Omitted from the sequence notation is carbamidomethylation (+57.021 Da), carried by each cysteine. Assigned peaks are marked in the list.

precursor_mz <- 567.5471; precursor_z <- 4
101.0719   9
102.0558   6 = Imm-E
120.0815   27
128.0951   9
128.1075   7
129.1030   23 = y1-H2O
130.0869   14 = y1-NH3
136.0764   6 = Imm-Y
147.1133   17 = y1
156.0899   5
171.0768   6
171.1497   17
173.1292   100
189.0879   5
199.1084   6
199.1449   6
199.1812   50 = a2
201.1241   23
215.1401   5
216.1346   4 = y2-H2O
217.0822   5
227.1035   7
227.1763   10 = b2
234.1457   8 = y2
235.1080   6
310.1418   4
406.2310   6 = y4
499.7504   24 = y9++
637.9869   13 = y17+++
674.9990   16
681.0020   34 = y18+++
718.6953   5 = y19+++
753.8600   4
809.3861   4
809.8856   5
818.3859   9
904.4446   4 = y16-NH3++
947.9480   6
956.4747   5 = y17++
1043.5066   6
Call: LIESAEELIRDGRYTDATSK, probability 90%
PTMs: none; Elemental formula: C96H159N27O36; Share of listed intensity explained: 44%; Bond coverage: 7 of 19; From protein: DnaJ homolog subfamily C member 3 (DNAJC3, Q13217); Observed mass: 2266.159 Da

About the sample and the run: Species: Homo sapiens. Recorded for this sample: method: Q Exactive, LC-MS/MS. Enzymatic digestion was performed using trypsin. The experiment used HCD for fragmentation.